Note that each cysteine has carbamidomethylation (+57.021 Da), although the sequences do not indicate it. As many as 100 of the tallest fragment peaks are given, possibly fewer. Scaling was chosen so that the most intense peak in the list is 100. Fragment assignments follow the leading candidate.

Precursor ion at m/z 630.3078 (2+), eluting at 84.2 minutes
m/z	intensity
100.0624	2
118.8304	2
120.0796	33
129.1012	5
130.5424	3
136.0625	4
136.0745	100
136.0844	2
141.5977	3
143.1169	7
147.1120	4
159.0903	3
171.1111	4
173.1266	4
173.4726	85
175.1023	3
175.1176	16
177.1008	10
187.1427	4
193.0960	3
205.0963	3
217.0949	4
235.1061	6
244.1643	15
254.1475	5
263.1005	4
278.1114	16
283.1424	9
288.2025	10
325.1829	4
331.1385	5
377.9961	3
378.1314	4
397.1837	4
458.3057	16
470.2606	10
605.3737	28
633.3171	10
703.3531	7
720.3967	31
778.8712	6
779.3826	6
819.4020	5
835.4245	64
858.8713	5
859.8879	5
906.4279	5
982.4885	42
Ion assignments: 175.1176 y1 +R, 288.2025 y2 +I, 458.3057 y4 +GI, 605.3737 y5 +F, 720.3967 y6 +D, 835.4245 y7 +D, 982.4885 y8 +F, 278.1114 b3 +GGY, 143.1169 internal GI-CO, 171.1111 internal GI, 177.1008 internal FG-CO, 205.0963 internal FG, 235.1061 internal FD-CO, 263.1005 internal FD, 120.0796 immonium F, 136.0745 immonium Y
Proposed peptide: GGYFDDFGIIR
Confidence: 0.99
PTMs: none; Theoretical neutral mass: 1258.5982 Da; Matched intensity: 62%; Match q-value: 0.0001

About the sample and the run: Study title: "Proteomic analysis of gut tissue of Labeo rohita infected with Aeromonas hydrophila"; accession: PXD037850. The sample material stems from Labeo rohita. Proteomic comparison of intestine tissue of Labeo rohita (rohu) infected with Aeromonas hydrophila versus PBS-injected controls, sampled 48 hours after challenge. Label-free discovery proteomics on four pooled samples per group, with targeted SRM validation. The proteins had been digested by trypsin. Mass spectrometer: Orbitrap Fusion. Fragmentation method: HCD.